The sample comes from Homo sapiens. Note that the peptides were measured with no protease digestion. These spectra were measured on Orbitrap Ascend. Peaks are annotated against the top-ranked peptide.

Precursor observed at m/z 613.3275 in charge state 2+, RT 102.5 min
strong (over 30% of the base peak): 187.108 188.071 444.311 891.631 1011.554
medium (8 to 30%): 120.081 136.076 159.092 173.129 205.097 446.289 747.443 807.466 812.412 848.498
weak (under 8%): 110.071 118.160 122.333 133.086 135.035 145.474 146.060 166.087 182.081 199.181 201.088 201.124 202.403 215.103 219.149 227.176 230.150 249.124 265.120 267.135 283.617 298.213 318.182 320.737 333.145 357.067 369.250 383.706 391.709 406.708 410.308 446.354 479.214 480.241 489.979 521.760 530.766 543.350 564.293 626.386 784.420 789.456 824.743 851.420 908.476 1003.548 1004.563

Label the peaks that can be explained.
205.10 is y1 | 318.18 is y2 | 747.44 is y6 | 848.50 is y7 | 1011.55 is y8 | 215.10 is b2 | 479.21 is b4 | 908.48 is b8 | 1003.55 is b9-H2O | 187.11 is a2 | 136.08 is imm(Y) | 159.09 is imm(W)

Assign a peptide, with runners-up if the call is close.
DVYTKTISLW (confidence 99%)

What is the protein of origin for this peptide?
Phosphatidylinositol-3-phosphate phosphatase MTMR1 (MTMR1, Q13613), residues 553 to 562.

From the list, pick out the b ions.
b2, b4 and b8.

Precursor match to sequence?
The error is +1.1 ppm relative to the theoretical m/z of 613.3268.

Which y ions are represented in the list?
y1, y2, y6, y7 and y8.